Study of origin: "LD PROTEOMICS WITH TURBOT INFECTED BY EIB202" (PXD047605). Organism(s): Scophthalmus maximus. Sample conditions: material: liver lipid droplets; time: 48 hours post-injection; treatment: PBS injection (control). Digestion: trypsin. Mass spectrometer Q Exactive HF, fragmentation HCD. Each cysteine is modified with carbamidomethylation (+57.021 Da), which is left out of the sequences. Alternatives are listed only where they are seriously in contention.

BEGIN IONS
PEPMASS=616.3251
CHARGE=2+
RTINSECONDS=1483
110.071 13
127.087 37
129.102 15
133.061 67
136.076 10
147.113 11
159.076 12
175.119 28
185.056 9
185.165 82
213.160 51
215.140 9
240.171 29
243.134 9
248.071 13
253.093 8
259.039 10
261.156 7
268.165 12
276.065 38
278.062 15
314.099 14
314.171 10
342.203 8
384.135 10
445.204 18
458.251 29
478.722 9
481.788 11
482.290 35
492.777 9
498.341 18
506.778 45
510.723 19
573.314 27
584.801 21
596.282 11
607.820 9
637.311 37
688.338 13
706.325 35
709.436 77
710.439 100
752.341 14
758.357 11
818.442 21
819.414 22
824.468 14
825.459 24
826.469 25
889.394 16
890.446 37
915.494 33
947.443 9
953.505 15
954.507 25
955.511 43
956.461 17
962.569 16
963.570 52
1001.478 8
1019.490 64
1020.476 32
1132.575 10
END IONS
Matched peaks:
y1: 147.113
y6: 706.325
y7: 819.414
y8: 890.446
y9: 1019.490
y10: 1132.575
b2: 213.160
b3: 342.203
y1-H2O: 129.102
y9-H2O: 1001.478
a2: 185.165
int. LEA: 314.171
Top hit: VLEAITEEAEK
Estimated confidence: very high
Other possibilities: none close
Formula: C53H90N12O21; Calculated monoisotopic mass: 1230.6343 Da; Error: +1.1 ppm; Share of listed intensity explained: 23%; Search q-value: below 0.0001; Residues the ladder does not order: T6-E10
Looks chimeric with: DCEDPNPLIR/2 at m/z 614.79, with y1 175.119, b2 276.065, y4 498.341, y6 709.436, y7 824.468, y8 953.505